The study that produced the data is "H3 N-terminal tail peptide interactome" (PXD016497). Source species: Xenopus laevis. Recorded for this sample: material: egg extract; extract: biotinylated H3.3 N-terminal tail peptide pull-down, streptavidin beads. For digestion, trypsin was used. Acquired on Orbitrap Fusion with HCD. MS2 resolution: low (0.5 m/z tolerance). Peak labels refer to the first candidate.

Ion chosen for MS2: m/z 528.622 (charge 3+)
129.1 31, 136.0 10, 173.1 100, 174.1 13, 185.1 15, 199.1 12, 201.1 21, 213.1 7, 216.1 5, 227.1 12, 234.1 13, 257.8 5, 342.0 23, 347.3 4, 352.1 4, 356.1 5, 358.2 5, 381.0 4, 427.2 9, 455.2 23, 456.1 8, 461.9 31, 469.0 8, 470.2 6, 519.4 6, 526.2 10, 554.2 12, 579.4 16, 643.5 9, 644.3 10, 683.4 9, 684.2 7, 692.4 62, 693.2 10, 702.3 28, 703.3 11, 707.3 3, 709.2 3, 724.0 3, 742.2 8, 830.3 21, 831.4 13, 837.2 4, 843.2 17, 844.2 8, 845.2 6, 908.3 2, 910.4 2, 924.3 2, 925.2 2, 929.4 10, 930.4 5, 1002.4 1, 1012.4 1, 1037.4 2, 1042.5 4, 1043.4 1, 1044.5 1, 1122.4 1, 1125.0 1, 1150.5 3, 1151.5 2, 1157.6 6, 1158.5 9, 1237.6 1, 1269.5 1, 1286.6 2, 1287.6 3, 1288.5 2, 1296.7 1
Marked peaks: 234.1 [y2 +SK], 347.3 [y3 +L], 702.3 [y6 +PEE], 830.3 [y7 +K], 929.4 [y8 +V], 1042.5 [y9 +L], 1157.6 [y10 +D], 579.4 [y10²⁺], 1286.6 [y11 +E], 644.3 [y11²⁺], 692.4 [y12²⁺ +P], 461.9 [y12³⁺], 742.2 [y13²⁺ +V], 201.1 [b2 +TV], 427.2 [b4 +PE], 1237.6 [b11], 129.1 [y1-H2O], 216.1 [y2-H2O], 683.4 [y12-H2O²⁺], 173.1 [a2], 703.3 [y6 iso1], 831.4 [y7 iso1], 930.4 [y8 iso1], 1043.4 [y9 iso1]
Best hit: TVPEDLVKPEELSK, 0.99
Elemental formula: C70H118N16O25
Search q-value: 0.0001
Observed mass: 1582.844 Da
Order not shown by the fragments: P9-E11, S13-K14